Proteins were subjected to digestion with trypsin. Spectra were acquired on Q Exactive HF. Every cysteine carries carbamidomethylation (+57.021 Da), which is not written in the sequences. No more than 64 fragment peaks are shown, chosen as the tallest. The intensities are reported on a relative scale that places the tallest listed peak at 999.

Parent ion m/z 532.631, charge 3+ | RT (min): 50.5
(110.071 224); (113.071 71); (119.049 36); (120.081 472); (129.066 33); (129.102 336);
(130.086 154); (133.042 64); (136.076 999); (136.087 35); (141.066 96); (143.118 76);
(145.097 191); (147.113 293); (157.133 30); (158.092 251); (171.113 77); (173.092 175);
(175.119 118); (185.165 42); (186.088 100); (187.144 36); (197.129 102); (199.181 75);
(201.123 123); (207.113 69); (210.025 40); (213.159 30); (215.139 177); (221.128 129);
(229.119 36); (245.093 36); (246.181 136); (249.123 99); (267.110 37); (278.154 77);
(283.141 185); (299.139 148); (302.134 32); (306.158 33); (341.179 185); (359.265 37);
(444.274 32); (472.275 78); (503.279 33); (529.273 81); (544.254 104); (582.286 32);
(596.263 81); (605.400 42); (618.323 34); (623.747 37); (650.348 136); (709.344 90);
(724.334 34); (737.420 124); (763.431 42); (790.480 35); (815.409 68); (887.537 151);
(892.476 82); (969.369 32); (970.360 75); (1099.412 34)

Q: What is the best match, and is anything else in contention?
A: VAQHCLPGQFVIVK, firm

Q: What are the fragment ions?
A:
147.113	y1
246.181	y2
359.265	y3
605.400	y5
790.480	y7
887.537	y8
444.274	y8 2+
171.113	b2
596.263	b5
709.344	b6
129.102	y1-H2O
130.086	y1-NH3
143.118	a2
283.141	int. PGQ
529.273	int. PGQFV
110.071	immonium H
120.081	immonium F
133.042	immonium C(cam)

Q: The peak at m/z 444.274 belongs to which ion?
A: m/z 444.274, ion y8 2+, the last 8 residues (PGQFVIVK), charge 2+.

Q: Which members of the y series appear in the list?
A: y1, y2, y3, y5, y7 and y8.

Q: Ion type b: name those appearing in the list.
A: b2, b5 and b6.